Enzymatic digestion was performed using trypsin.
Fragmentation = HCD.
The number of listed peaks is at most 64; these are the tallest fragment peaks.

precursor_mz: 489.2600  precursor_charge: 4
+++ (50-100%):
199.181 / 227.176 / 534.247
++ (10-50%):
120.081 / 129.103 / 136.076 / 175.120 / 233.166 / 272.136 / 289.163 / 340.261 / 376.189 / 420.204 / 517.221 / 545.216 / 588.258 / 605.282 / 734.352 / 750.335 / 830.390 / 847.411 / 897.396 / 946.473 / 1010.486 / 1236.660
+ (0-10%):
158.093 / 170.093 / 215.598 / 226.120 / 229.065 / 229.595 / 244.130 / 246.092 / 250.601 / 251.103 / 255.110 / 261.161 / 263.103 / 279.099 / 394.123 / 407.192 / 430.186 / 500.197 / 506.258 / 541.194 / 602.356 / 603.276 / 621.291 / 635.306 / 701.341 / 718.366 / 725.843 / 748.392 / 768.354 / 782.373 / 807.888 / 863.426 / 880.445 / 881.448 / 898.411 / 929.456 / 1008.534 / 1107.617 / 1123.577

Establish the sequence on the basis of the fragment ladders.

From precursor m/z 489.2600 and charge 4+, the neutral mass comes to 1953.011 Da.

y fragments, read from the C-terminus, starting with one water and one proton (19.018):
y1 175.120: +156.102 = R
y2 289.163: +114.043 = N
y3 420.204: +131.041 = M
y4 534.247: +114.043 = N
y5 605.282: +71.035 = A
y6 718.366: +113.084 = L/I
y7 847.411: +129.045 = E
y8 946.473: +99.062 = V
From the final y ion to the full peptide (MH+): 1007.55 = a stretch that the mass alone does not identify

b series, N-terminal end first, starting from the mass of a proton (1.007):
b2 227.176: +226.169 = possibly L/I + L/I
b3 340.261: +113.085 = L/I
b5 602.356: +262.095 = a mass that would fit D + F, or M + M
b7 880.445: +278.089 = a mass that would fit D + Y, or F + M, or M + M(+15.99)
b8 1008.534: +128.089 = K
b9 1107.617: +99.083 = V
b10 1236.660: +129.043 = E

Result: {226.169}L{262.095}{278.089}KVELANMNR, incomplete where a mass is shown. Each L may be isoleucine.

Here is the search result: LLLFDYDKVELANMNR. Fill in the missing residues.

226.169: LL, 226.168 by calculation
262.095: FD, 262.095 by calculation
278.089: YD, 278.090 by calculation
The whole peptide comes to 1953.003 Da, against 1953.011 measured.

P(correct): 99%
Fragment assignments:
120.081 → imm. F
136.076 → imm. Y
158.093 → y1-NH3
175.120 → y1
199.181 → a2
227.176 → b2
233.166 → int LF-CO
244.130 → int DK
246.092 → int NM
251.103 → int DY-CO
261.161 → int LF
263.103 → int FD
272.136 → y2-NH3
279.099 → int DY
289.163 → y2
340.261 → b3
376.189 → int LFD
394.123 → int DYD
407.192 → int YDK
420.204 → y3
517.221 → y4-NH3
534.247 → y4
541.194 → int FDYD
588.258 → y5-NH3
602.356 → b5
605.282 → y5
701.341 → y6-NH3
718.366 → y6
725.843 → y12-NH3 2+
734.352 → y12 2+
807.888 → y13 2+
830.390 → y7-NH3
847.411 → y7
880.445 → b7
881.448 → b15-H2O 2+
929.456 → y8-NH3
946.473 → y8
1008.534 → b8
1107.617 → b9
1236.660 → b10